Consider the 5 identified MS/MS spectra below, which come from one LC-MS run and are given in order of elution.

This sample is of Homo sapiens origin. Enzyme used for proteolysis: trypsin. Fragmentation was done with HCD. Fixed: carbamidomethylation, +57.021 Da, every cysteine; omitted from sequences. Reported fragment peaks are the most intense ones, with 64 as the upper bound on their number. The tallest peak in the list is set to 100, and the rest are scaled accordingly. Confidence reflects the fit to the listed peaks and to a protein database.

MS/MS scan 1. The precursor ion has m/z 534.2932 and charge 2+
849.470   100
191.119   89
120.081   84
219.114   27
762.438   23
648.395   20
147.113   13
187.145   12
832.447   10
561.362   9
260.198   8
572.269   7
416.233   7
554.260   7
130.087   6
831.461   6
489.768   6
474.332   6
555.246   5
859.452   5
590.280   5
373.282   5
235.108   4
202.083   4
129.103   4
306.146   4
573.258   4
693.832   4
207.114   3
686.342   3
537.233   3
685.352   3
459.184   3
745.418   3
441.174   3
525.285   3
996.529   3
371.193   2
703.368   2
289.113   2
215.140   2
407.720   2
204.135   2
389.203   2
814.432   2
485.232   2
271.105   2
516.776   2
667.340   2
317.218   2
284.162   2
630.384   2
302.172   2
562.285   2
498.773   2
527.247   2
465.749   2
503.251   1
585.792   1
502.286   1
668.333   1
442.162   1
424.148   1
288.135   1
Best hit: AFSNSSTLIK, 0.99
Elemental formula: C47H78N12O16; Mass error: +5.6 ppm; Neutral mass: 1066.572 Da
Peak labels: y8+ at 849.470; a2+ at 191.119; imm. F at 120.081; b2+ at 219.114; y7+ at 762.438; y6+ at 648.395; y1+ at 147.113; TL-CO internal at 187.145; y8-NH3+ at 832.447; y5+ at 561.362; y2+ at 260.198; y8-H2O++ at 416.233; y1-NH3+ at 130.087; y8-H2O+ at 831.461; y9-H2O++ at 489.768; y4+ at 474.332; y3+ at 373.282; FS internal at 235.108; SN internal at 202.083; y1-H2O+ at 129.103; b3+ at 306.146; FS-CO internal at 207.114; y7-NH3+ at 745.418; precursor-H2O++ at 525.285; SNS internal at 289.113; TL internal at 215.140; SSTL internal at 389.203; SNS-H2O internal at 271.105; STL-H2O internal at 284.162; y6-H2O+ at 630.384; STL internal at 302.172; y9++ at 498.773; b3-H2O+ at 288.135

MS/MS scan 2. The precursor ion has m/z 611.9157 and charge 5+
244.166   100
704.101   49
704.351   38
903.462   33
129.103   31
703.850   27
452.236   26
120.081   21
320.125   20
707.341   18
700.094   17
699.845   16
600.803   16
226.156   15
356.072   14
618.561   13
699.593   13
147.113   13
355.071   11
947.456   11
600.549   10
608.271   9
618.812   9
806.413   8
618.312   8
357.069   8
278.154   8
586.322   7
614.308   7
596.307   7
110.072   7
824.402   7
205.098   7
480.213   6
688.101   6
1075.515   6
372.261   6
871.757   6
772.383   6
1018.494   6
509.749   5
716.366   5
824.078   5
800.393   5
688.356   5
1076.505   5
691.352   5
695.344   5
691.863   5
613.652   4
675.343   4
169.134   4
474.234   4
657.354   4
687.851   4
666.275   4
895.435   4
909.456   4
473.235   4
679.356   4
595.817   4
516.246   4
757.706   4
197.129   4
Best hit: KASEGLNSTLKDHIM(ox)SHPALHDALNDPK, 0.90
Elemental formula: C130H211N39O44S; Mass error: +7.5 ppm; Neutral mass: 3054.542 Da
Peak labels: y2+ at 244.166; y1-H2O+ at 129.103; y2-H2O+ at 226.156; y1+ at 147.113; b6+ at 586.322; b12-NH3++ at 614.308; imm. H at 110.072; y7+ at 772.383; b20+++ at 716.366; b23+++ at 824.078; b22+++ at 800.393; b13++ at 691.352; y6+ at 657.354; y8+ at 909.456; b5+ at 473.235; y11++ at 595.817

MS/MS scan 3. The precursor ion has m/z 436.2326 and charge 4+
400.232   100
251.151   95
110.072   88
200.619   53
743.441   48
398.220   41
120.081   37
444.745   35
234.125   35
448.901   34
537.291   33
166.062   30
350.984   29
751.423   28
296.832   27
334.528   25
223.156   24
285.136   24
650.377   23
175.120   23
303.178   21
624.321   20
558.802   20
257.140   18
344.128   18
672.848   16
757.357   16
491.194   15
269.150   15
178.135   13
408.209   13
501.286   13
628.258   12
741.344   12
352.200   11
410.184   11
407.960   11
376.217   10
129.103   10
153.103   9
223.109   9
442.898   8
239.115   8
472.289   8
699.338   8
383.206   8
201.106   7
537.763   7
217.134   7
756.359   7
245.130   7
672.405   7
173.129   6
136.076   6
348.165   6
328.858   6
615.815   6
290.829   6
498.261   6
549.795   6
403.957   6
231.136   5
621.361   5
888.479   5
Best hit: LHFPMDIHTLHPQR, 0.99
Elemental formula: C79H120N24O19S; Mass error: +7.5 ppm; Neutral mass: 1740.901 Da
Peak labels: y3+ at 400.232; b2+ at 251.151; imm. H at 110.072; y3++ at 200.619; b3+ at 398.220; imm. F at 120.081; y7++ at 444.745; y11+++ at 448.901; y4+ at 537.291; y6+ at 751.423; y7+++ at 296.832; y8+++ at 334.528; a2+ at 223.156; HF internal at 285.136; y5+ at 650.377; y1+ at 175.120; y2+ at 303.178; y10++ at 624.321; y9++ at 558.802; HF-CO internal at 257.140; PMD internal at 344.128; y11++ at 672.848; FPMD internal at 491.194; y4++ at 269.150; y13++++ 13C at 408.209; y8++ at 501.286; b6+ at 741.344; IHT internal at 352.200; y13++++ at 407.960; y6++ at 376.217; HT internal at 239.115; y3-NH3+ at 383.206; b9-H2O++ at 537.763; FP-CO internal at 217.134; FP internal at 245.130; y9-H2O++ at 549.795; y7+ at 888.479

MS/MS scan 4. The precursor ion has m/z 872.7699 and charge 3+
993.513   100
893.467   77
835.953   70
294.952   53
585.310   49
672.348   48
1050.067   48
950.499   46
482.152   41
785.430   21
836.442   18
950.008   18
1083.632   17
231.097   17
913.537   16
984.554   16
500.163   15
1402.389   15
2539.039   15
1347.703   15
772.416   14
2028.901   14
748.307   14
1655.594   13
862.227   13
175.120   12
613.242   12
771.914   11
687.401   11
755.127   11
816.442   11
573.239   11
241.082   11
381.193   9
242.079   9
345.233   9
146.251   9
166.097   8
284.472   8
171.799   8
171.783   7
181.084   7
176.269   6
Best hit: EEDGSLSLDGADSTGVVAKLSPANQR, 0.99
Elemental formula: C107H178N32O44; Mass error: +7.8 ppm; Neutral mass: 2615.288 Da
Peak labels: y20++ at 993.513; y18++ at 893.467; y17++ at 835.953; y5+ at 585.310; y6+ at 672.348; y21++ at 1050.067; y7+ at 785.430; y19++ at 950.008; y10+ at 1083.632; a2+ at 231.097; y8+ at 913.537; y9+ at 984.554; b5-H2O+ at 500.163; y15++ 13C at 772.416; y1+ at 175.120; b6-H2O+ at 613.242; y15++ at 771.914; b2-H2O+ at 241.082

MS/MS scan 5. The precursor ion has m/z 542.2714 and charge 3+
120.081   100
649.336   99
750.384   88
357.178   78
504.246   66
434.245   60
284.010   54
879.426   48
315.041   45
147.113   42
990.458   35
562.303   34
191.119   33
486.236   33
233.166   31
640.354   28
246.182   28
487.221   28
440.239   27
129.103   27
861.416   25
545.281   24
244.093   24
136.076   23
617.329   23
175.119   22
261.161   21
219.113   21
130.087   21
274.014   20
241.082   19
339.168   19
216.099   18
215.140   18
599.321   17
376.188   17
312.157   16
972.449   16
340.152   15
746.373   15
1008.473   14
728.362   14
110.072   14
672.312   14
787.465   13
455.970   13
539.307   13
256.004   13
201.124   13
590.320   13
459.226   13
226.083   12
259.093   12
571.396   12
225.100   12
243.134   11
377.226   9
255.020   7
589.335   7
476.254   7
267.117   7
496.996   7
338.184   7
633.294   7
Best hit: QDIFIEETSQGMVK, 0.99
Elemental formula: C70H113N17O25S; Mass error: +6.7 ppm; Neutral mass: 1623.792 Da
Peak labels: imm. F at 120.081; y6+ at 649.336; y7+ at 750.384; b3+ at 357.178; b4+ at 504.246; y4+ at 434.245; y8+ at 879.426; y1+ at 147.113; y9-H2O+ at 990.458; y5+ at 562.303; b4-H2O+ at 486.236; IF-CO internal at 233.166; y2+ at 246.182; b4-NH3+ at 487.221; y1-H2O+ at 129.103; y8-H2O+ at 861.416; y5-NH3+ at 545.281; b2+ at 244.093; b5+ at 617.329; IF internal at 261.161; y1-NH3+ at 130.087; EE-H2O internal at 241.082; b3-H2O+ at 339.168; a2+ at 216.099; IE-CO internal at 215.140; b5-H2O+ at 599.321; DIF internal at 376.188; b3-NH3+ at 340.152; b6+ at 746.373; y9+ at 1008.473; b6-H2O+ at 728.362; b2-H2O+ at 226.083; EE internal at 259.093; IE internal at 243.134; y3+ at 377.226; a5+ at 589.335; a4+ at 476.254